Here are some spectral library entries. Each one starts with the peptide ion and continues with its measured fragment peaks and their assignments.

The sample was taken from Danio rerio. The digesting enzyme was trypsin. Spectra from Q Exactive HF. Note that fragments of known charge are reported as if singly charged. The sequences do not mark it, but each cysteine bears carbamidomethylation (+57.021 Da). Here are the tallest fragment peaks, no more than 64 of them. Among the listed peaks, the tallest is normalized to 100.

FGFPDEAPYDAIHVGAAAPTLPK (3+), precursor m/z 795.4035
ion 171.112: 10
ion 173.092: 21
ion 175.120: 12
ion 177.102: 10 (a(2))
ion 182.045: 19
ion 185.092: 14
ion 185.165: 15
ion 199.071: 19
ion 200.139: 13
ion 201.124: 10
ion 205.097: 26 (b(2))
ion 213.088: 29
ion 216.099: 13
ion 226.154: 12 (y(2)-H2O)
ion 233.165: 14
ion 242.151: 11
ion 244.166: 64 (y(2))
ion 260.197: 18
ion 261.125: 14
ion 263.069: 23
ion 286.177: 17
ion 342.130: 24 (internal PDE)
ion 345.120: 19
ion 357.249: 12 (y(3))
ion 373.194: 12
ion 392.114: 39
ion 413.165: 34 (internal PDEA)
ion 416.193: 10
ion 531.312: 15 (y(11)^2)
ion 555.350: 19 (y(5))
ion 616.367: 11
ion 740.358: 14
ion 743.388: 26
ion 825.485: 51 (y(9))
ion 826.473: 21
ion 844.474: 17
ion 846.450: 14 (y(17)^2)
ion 853.411: 10
ion 878.461: 11
ion 884.360: 12
ion 888.446: 13
ion 901.414: 12
ion 922.463: 10
ion 924.549: 20 (y(10))
ion 927.480: 11
ion 984.484: 13
ion 991.518: 10
ion 997.440: 13
ion 998.456: 12
ion 1045.549: 13
ion 1061.625: 10 (y(11))
ion 1067.520: 13
ion 1071.507: 29
ion 1132.582: 24
ion 1218.637: 55
ion 1245.611: 15
ion 1322.667: 11
ion 1328.580: 17
ion 1620.872: 99 (y(16))
ion 1632.809: 17
ion 1729.890: 74
ion 1935.965: 22 (y(19))
ion 2003.009: 16
ion 2033.019: 100 (y(20))
Conf.: 99%